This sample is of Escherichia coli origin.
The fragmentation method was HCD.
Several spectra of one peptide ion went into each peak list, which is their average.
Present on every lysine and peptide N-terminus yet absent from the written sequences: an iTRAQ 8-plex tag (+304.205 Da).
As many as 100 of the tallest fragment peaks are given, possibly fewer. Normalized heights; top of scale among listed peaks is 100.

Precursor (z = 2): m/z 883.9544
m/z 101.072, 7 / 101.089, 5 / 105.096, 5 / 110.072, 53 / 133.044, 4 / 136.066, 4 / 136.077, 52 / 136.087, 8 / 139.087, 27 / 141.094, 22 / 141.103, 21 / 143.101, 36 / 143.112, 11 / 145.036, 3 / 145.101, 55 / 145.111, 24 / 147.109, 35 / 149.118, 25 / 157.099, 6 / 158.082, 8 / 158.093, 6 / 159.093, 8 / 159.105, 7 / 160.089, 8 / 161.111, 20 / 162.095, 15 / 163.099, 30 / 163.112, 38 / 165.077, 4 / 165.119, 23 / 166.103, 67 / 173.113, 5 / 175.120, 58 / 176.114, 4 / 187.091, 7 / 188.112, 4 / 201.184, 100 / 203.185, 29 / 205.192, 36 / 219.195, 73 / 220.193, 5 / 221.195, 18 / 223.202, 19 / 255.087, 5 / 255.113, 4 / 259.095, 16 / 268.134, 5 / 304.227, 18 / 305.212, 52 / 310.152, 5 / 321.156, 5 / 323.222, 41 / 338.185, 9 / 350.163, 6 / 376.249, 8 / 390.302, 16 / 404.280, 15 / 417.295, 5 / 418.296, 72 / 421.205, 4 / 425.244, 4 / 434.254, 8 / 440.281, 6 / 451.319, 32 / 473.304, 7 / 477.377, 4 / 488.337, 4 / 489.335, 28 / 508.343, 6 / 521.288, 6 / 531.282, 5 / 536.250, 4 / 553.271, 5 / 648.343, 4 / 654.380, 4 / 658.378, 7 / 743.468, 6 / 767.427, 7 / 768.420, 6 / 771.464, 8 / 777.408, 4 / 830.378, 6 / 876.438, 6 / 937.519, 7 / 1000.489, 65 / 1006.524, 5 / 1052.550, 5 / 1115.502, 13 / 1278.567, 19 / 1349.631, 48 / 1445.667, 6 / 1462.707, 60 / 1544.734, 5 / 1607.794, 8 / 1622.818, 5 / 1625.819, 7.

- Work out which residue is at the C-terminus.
  R = arginine.

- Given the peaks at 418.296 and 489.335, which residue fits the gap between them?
  A gap of 71.039 fits alanine (A), residue mass 71.037.

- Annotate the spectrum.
  136.08	immonium Y
158.09	y1-NH3+
175.12	y1+
305.21	intact tag
321.16	y2-NH3+
338.19	y2+
390.30	a1+
418.30	b1+
421.21	y3-H2O+
489.34	b2+
536.25	y4-NH3+
553.27	y4+
767.43	b4+
768.42	b4+ 13C
830.38	y6+
937.52	b6+
1000.49	y8+
1115.50	y9+
1278.57	y10+
1349.63	y11+

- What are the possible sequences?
  LAYDGLNYNTYR
Estimated confidence: 99%